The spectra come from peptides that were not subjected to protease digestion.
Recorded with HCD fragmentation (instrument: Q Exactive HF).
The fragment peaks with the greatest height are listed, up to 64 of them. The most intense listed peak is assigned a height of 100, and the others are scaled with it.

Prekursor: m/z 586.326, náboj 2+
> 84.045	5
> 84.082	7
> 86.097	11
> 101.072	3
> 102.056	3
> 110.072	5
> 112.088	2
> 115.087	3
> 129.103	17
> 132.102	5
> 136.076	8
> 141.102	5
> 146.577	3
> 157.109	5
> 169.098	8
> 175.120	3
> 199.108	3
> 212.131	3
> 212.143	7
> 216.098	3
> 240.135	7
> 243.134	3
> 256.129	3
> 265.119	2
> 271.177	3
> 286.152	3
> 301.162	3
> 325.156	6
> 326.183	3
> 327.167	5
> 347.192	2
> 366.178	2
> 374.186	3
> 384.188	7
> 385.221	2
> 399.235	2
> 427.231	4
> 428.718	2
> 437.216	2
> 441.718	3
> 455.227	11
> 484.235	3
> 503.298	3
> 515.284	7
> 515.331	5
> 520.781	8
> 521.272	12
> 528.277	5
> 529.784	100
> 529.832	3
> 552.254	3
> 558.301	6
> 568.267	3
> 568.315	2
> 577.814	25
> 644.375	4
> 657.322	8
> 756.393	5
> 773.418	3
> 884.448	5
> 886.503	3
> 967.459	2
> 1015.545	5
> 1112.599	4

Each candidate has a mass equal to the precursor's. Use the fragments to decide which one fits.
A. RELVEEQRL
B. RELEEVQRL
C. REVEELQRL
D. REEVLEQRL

Answer: B
In terms of matched b and y ions, the counts are 9 for A, 13 for B, 8 for C and 7 for D.

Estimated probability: 0.99
Peak assignments: {"84.045": "imm(E-H2O)", "86.097": "imm(L/I)", "101.072": "imm(Q)", "102.056": "imm(E)", "112.088": "imm(R-NH3)", "132.102": "y1", "256.129": "b4-NH3++", "271.177": "y2-NH3", "286.152": "b2", "399.235": "b3", "515.331": "y4", "520.781": "b8++", "528.277": "b4", "577.814": "precursor-NH3++", "644.375": "y5", "657.322": "b5", "756.393": "b6", "773.418": "y6", "884.448": "b7", "886.503": "y7", "1015.545": "y8"}